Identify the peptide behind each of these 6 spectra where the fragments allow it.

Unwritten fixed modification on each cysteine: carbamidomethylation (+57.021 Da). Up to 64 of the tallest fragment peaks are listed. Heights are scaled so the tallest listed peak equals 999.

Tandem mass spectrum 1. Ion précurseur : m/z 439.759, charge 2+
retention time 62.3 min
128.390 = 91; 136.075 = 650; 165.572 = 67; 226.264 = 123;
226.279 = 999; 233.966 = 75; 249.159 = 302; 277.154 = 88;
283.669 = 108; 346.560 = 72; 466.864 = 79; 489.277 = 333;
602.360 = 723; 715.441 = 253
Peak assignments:
m/z 489.277: y4
m/z 602.360: y5
m/z 715.441: y6
m/z 277.154: b2
m/z 249.159: a2
m/z 136.075: Y immonium
First choice: YLLSNLR (80%)

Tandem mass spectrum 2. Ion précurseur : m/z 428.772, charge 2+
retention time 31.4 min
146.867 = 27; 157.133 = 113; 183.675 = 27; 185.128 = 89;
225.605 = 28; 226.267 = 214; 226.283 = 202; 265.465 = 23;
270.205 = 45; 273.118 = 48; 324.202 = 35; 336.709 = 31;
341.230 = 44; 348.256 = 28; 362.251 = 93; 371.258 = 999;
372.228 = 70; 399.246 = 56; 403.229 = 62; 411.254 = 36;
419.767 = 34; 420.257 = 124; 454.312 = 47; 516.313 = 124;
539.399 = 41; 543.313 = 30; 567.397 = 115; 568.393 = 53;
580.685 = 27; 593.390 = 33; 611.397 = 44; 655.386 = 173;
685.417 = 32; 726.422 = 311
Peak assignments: no assignments
First choice: no confident match

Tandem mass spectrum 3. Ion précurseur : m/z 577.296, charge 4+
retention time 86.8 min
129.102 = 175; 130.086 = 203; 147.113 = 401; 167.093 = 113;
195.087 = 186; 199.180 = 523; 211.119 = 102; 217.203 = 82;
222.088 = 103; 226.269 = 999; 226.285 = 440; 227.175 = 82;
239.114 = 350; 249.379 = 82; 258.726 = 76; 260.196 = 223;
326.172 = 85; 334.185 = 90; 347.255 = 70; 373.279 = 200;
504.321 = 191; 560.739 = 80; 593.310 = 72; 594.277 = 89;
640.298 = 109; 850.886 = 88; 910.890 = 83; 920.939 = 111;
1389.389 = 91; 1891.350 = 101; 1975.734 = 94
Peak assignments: no assignments
First choice: none found

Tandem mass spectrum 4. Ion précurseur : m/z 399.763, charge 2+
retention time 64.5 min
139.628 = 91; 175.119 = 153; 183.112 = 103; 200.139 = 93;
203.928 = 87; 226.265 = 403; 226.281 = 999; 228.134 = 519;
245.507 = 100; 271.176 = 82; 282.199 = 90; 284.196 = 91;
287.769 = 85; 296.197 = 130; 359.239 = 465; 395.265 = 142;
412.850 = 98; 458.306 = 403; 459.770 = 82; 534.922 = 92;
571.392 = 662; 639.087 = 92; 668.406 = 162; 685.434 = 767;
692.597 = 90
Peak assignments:
m/z 175.119: y1
m/z 359.239: y3
m/z 458.306: y4
m/z 571.392: y5
m/z 685.434: y6
m/z 228.134: b2
m/z 271.176: y2-NH3
m/z 668.406: y6-NH3
m/z 200.139: a2
m/z 284.196: LVA internal
First choice: INLVALR (90%)
Intensity explained: 56%

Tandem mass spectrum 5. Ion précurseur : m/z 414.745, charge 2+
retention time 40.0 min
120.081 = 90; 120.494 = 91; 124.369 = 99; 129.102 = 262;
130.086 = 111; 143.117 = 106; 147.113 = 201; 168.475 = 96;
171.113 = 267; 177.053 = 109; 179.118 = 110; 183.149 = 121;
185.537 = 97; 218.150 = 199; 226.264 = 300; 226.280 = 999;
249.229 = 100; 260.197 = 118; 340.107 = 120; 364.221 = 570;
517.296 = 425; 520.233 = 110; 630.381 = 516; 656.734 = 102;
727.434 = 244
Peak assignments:
m/z 147.113: y1
m/z 218.150: y2
m/z 517.296: y5
m/z 630.381: y6
m/z 727.434: y7
m/z 364.221: y7++
m/z 129.102: y1-H2O
m/z 130.086: y1-NH3
m/z 171.113: a2
First choice: TPLGLEAK (95%)
Intensity explained: 50%

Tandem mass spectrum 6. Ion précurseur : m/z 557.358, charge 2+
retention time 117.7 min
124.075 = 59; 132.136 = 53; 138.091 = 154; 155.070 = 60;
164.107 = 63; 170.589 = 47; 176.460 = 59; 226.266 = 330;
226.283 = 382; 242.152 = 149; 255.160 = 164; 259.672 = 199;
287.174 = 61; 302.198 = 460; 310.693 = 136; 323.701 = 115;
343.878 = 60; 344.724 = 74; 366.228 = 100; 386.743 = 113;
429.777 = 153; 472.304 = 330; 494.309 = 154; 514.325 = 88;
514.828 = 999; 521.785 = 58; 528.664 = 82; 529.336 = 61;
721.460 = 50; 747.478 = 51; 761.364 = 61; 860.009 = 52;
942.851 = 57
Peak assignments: no assignments
First choice: not identified

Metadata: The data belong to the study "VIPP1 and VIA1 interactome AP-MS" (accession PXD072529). The study covers Synechocystis sp. PCC 6803 and Chlamydomonas reinhardtii. The study identifies interaction partners of the chloroplast protein VIA1 and the thylakoid remodelling factor VIPP1, using FLAG and anti-VIPP1 co-immunoprecipitation with mass spectrometry in Chlamydomonas reinhardtii under standard and high light, in wild type and via1 backgrounds, with bead-only or untagged controls. A FLAG IP of a tagged VIA1 ortholog in Synechocystis sp. PCC 6803 tests conservation. Sample conditions: extract: co-immunoprecipitation eluate, in-gel trypsin digest. Digestion: trypsin. Fragmented by HCD.